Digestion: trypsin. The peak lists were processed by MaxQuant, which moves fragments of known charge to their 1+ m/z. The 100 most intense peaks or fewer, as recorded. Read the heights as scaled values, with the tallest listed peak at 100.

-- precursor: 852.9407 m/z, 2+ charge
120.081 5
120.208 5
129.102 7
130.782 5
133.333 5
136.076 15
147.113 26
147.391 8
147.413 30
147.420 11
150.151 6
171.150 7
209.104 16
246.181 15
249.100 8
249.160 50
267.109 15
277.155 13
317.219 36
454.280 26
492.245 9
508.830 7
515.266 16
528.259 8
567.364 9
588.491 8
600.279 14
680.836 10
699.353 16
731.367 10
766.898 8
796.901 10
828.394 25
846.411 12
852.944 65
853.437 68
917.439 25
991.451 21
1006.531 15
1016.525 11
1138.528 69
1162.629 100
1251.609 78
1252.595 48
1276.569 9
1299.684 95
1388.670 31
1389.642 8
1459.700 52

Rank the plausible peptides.
* LYEHGVEYFLHAVK (99%)

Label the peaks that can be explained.
147.113: y1, 246.181: y2, 317.219: y3, 454.280: y4, 567.364: y5, 1006.531: y8, 1162.629: y10, 1299.684: y11, 277.155: b2, 600.279: b5, 699.353: b6, 828.394: b7, 991.451: b8, 1138.528: b9, 1251.609: b10, 1388.670: b11, 1459.700: b12, 129.102: y1-H2O, 249.160: a2, 852.944: precursor++, 209.104: int. HA, 249.100: int. EH-H2O, 267.109: int. EH, 120.081: F immonium, 136.076: Y immonium

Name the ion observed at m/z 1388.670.
The ion b11 gives the peak at m/z 1388.670; it corresponds to the first 11 residues (LYEHGVEYFLH), charge 1+.

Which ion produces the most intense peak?
Peak m/z 1162.629 -> y10: the last 10 residues (GVEYFLHAVK), charge 1+.

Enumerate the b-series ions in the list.
b2, b5, b6, b7, b8, b9, b10, b11 and b12.